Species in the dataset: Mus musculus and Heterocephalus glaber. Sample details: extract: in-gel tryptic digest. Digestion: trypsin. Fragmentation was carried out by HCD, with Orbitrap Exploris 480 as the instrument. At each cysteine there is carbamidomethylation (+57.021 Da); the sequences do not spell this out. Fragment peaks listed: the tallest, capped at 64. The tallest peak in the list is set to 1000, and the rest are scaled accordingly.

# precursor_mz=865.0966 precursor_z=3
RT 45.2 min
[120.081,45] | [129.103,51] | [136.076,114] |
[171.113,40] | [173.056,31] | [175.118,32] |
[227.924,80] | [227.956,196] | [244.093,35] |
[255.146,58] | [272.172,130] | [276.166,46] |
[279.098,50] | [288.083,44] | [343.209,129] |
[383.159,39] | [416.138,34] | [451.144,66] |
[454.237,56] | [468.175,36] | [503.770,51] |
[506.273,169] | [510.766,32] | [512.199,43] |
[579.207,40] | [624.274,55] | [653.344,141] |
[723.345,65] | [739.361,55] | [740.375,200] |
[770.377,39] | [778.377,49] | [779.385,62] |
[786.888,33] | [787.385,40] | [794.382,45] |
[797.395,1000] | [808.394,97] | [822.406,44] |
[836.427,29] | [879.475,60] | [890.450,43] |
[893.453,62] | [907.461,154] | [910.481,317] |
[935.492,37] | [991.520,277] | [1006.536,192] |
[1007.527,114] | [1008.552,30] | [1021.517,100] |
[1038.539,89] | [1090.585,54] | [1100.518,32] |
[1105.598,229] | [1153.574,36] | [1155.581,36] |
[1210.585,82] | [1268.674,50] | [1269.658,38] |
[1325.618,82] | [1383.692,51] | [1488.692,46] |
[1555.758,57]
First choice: LGIGNDTHVVVYDGDQLGSFYAPR
Match confidence: confident, 99%
Elemental formula: C116H173N31O37
Calculated mass: 2592.2609 Da
Bond coverage: 17 of 23
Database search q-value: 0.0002
Stretches of unproven order: L1-G2, I3-H8
Peak annotations: F immonium (120.081); Y immonium (136.076); b2 (171.113); int. DG (173.056); y1 (175.118); int. DQ (244.093); y2-NH3 (255.146); y2 (272.172); int. YD (279.098); int. DGD (288.083); y3 (343.209); int. YDGD (451.144); b9++ (454.237); b10++ (503.770); y4 (506.273); y9-H2O++ (510.766); y5 (653.344); y6-NH3 (723.345); y6 (740.375); b15++ (778.377); y7-H2O (779.385); y14++ (794.382); y7 (797.395); b8 (808.394); a9 (879.475); b9-NH3 (890.450); y16++ (893.453); b9 (907.461); y8 (910.481); b10 (1006.536); y9-NH3 (1021.517); y9 (1038.539); b11 (1105.598); y10 (1153.574); y11 (1210.585); b12 (1268.674); y12 (1325.618); b13 (1383.692); y13 (1488.692); b15 (1555.758)